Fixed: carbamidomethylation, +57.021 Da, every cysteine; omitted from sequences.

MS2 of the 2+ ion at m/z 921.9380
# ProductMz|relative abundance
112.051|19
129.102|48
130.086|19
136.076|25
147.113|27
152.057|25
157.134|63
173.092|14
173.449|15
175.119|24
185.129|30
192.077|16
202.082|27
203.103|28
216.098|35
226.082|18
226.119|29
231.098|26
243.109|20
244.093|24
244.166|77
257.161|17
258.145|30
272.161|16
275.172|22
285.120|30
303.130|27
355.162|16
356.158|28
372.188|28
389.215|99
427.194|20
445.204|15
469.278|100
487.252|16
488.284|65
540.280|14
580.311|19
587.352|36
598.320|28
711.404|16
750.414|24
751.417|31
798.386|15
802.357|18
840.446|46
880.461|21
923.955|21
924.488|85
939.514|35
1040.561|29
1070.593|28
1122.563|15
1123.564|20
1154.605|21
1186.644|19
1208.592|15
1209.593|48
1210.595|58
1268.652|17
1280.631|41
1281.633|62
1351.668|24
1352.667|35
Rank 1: TEQDTNNTVELEPQPK 99%
PTMs: none
Calculated mass: 1841.8643 Da
Mass error: -1.5 ppm
Explained intensity: 30%
Observed mass: 1841.861 Da
Order not fixed by the main ion series: T1-E2, Q3-T5, P13-Q14
Fragment matches: 129.102 [y1-H2O]; 130.086 [y1-NH3]; 147.113 [y1]; 203.103 [a2]; 231.098 [b2]; 244.166 [y2]; 355.162 [internal EPQ]; 469.278 [y4]; 580.311 [y5-H2O]; 598.320 [y5]; 711.404 [y6]; 798.386 [y14-NH3++]; 840.446 [y7]; 939.514 [y8]; 1040.561 [y9]; 1154.605 [y10]; 1268.652 [y11]; 1352.667 [y12-NH3]

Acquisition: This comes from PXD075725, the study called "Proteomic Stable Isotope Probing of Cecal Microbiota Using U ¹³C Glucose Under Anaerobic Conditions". Proteins extracted from anaerobic cultures, FASP trypsin digestion (30 kDa filters), desalted; 1 µg peptides on XSelect CSH C18 nanoLC, 90 min gradient, Orbitrap Fusion DDA, HCD MS2 at 30,000 resolution, 5 m/z isolation window. Conditions of this sample: organism: mouse cecal microbiota; treatment: 100% U-13C glucose labelling; medium: deoxygenated M9 medium with 0.3 g/L sodium thioglycolate; setting: anaerobic incubation. Proteins were cut into peptides with trypsin. MS/MS on Orbitrap Fusion Lumos, fragmentation by HCD.